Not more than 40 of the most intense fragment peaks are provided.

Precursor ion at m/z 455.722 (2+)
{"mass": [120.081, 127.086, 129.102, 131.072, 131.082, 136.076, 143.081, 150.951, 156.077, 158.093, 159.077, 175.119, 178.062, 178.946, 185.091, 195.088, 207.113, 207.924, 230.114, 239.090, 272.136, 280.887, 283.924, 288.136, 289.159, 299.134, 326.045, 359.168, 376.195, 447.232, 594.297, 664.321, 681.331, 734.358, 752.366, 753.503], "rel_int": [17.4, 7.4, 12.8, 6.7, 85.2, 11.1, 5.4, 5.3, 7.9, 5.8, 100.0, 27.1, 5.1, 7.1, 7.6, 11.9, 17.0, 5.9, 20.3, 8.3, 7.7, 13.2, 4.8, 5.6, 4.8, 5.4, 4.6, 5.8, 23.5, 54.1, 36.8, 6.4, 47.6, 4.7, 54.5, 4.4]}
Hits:
* SAASFASNR (0.99)
Formula: C37H59N13O14
Share of listed intensity explained: 77%
Backbone bonds with an ion: 7 of 8
Taxon: Salpingoeca rosetta
Precursor neutral mass: 909.429 Da
Order not shown by the fragments: S1-A2
Identified fragments: y1 (175.119) | y2 (289.159) | y3 (376.195) | y4 (447.232) | y5 (594.297) | y6 (681.331) | y7 (752.366) | b2 (159.077) | b3 (230.114) | y1-NH3 (158.093) | y2-NH3 (272.136) | y3-NH3 (359.168) | y7-H2O (734.358) | b4-H2O (299.134) | a2 (131.082) | internal AA (143.081) | imm F (120.081)

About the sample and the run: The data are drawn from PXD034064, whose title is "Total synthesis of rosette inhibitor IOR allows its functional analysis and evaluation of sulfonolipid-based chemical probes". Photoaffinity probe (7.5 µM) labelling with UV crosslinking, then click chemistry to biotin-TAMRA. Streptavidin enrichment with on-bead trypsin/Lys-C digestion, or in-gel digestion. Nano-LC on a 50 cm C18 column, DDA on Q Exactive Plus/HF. Cleaved with trypsin.